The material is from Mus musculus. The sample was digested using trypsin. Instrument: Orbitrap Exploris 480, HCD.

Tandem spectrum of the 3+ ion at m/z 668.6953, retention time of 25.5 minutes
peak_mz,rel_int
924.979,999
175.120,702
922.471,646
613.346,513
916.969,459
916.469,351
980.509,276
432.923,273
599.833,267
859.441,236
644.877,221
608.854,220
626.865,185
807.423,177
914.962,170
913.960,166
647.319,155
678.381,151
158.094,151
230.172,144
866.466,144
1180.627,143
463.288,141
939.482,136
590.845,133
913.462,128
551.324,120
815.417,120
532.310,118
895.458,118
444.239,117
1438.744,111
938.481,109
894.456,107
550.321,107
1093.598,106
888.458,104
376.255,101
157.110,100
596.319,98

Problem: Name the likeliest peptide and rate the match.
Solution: (+304.21)-ASSQESINNRPNNLR
Estimated probability: 99%
Other possibilities: none in contention

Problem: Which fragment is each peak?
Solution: y1-H2O at 157.110 | y1-NH3 at 158.094 | y1 at 175.120 | b1 at 376.255 | b2 at 463.288 | b3-H2O at 532.310 | b3 at 550.321 | y5-NH3 at 596.319 | y5 at 613.346 | b4 at 678.381 | b5 at 807.423 | y7-NH3 at 866.466 | b6 at 894.456 | b6 iso1 at 895.458 | y8-NH3 at 980.509 | y9-NH3 at 1093.598 | y10-NH3 at 1180.627